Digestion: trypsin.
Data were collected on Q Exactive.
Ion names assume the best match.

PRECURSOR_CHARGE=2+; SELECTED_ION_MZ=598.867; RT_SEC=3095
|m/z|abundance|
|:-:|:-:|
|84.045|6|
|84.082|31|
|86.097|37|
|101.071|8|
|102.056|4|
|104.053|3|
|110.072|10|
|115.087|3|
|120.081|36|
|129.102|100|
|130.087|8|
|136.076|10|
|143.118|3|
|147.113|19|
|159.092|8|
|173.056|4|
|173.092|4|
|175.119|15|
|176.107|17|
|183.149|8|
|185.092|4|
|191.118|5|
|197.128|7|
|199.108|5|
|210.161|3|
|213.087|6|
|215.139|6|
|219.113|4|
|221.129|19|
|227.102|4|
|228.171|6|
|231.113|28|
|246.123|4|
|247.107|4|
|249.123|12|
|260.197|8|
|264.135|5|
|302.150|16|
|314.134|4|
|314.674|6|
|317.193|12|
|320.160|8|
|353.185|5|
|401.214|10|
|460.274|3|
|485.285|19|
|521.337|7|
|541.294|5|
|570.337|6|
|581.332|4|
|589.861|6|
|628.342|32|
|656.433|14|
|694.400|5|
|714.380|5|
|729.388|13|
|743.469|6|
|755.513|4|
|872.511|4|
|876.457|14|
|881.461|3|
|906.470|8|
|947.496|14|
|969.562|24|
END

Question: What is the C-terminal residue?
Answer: K = lysine.

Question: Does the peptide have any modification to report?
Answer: Negative.

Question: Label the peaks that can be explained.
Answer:
- y1, 147.11
- y4, 460.27
- y7, 743.47
- y8, 872.51
- y9, 969.56
- y9^2, 485.29
- b2, 228.17
- y1-H2O, 129.10
- y1-NH3, 130.09
- b2-H2O, 210.16
- prec-H2O^2, 589.86
- Imm-E-H2O, 84.05
- Imm-K-NH3, 84.08
- Imm-L/I, 86.10
- Imm-E, 102.06

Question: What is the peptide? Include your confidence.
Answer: KVPEGLLALEK [0.98]

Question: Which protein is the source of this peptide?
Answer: Adventurous gliding motility protein AgmK (agmK, Q1D2V1), residues 1285 to 1295.